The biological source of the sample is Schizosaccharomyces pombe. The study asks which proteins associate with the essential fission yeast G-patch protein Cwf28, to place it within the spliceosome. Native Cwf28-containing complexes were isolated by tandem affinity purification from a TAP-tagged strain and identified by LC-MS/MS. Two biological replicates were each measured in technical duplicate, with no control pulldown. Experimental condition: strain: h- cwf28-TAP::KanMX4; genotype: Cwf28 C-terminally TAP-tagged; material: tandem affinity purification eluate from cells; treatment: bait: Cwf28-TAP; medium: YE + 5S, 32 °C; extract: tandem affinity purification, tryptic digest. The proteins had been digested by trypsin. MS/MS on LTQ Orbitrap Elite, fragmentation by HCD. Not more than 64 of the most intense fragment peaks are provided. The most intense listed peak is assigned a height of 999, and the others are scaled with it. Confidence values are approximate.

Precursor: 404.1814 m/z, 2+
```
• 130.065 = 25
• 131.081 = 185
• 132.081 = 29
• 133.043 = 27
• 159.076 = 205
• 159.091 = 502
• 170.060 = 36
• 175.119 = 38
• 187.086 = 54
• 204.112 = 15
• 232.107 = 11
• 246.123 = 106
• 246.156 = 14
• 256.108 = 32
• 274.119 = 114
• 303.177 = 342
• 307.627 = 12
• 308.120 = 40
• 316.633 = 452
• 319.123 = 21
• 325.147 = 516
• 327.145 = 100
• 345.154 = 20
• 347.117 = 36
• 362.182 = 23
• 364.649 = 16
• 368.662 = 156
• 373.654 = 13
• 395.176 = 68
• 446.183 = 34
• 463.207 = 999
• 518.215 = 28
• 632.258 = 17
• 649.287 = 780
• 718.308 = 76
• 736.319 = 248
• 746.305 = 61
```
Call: ASWC[Carbamidomethyl]GAR
Estimated confidence: confident
Close rivals: nothing close
Mods: carbamidomethylation on C4
Molecular formula: C33H50N12O10S
Calculated mass: 806.3494 Da
Precursor error: -1.4 ppm
Explained intensity: 94%
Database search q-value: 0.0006
Protein: Uncharacterized J domain-containing protein C4H3.01 (SPAC4H3.01, Q10209)
Taxon: Schizosaccharomyces pombe
Precursor neutral mass: 806.348 Da
Residues the ladder does not order: none
Fragment assignments: y1 (175.119), y2 (246.156), y3 (303.177), y4 (463.207), y4²⁺ (232.107), y5 (649.287), y5²⁺ (325.147), y6 (736.319), y6²⁺ (368.662), b2 (159.076), b3 (345.154), y4-NH3 (446.183), y5-NH3 (632.258), y5-NH3²⁺ (316.633), y6-H2O (718.308), b3-H2O (327.145), a2 (131.081), precursor-H2O²⁺ (395.176), internal-SW-CO (246.123), internal-SW-H2O (256.108), internal-SW (274.119), internal-WC[Carbamidomethyl]-CO (319.123), internal-WC[Carbamidomethyl] (347.117), immonium C(cam) (133.043), immonium W (159.091)